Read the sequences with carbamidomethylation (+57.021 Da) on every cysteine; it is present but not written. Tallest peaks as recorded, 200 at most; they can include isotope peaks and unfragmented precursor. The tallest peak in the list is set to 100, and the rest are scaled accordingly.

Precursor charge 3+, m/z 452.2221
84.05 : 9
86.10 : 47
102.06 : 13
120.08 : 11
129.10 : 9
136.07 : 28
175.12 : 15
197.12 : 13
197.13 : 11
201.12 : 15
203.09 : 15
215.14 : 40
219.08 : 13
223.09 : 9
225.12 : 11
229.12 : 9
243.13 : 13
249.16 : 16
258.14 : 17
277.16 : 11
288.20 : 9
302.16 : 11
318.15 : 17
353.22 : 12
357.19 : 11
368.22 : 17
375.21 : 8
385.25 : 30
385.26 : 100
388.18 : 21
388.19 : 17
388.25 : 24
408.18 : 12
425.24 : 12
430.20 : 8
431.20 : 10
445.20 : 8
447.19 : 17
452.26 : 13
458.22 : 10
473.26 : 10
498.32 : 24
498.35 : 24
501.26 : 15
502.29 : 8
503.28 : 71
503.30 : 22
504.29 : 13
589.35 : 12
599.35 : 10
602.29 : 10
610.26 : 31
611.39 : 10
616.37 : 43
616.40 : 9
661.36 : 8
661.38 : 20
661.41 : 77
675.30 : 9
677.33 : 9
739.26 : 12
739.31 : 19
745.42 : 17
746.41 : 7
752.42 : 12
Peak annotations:
  388.25 y3 +LQK
  503.28 y4 +D
  616.37 y5 +I
  745.42 y6 +E
  219.08 b2 +AM[Oxidation]
  318.15 b3 +V
  447.19 b4 +E
  610.26 b5 +Y
  739.31 b6 +E
  129.10 y1-18
  258.14 y2-17
  599.35 y5-17
  675.30 b6-64
  84.05 imm E-18
  86.10 imm L/I
  102.06 imm E
  136.07 imm Y
Rank 1: AM[Oxidation]VEYEIDLQK
How sure: very high, 99%
PTMs: oxidation on M2
Chemical formula: C59H95N13O21S
Monoisotopic mass: 1353.6486 Da
Precursor error: -3.1 ppm
Cleavages seen: 7 of 10
Precursor neutral mass: 1353.644 Da
Residues the ladder does not order: A1-M2, L9-K11

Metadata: The sample comes from Homo sapiens. Experimental condition: strain: 201B7 induced pluripotent stem cell line (passage 32); material: cell lysate tryptic digest. Proteins were subjected to digestion with trypsin. Data acquired on TripleTOF 5600.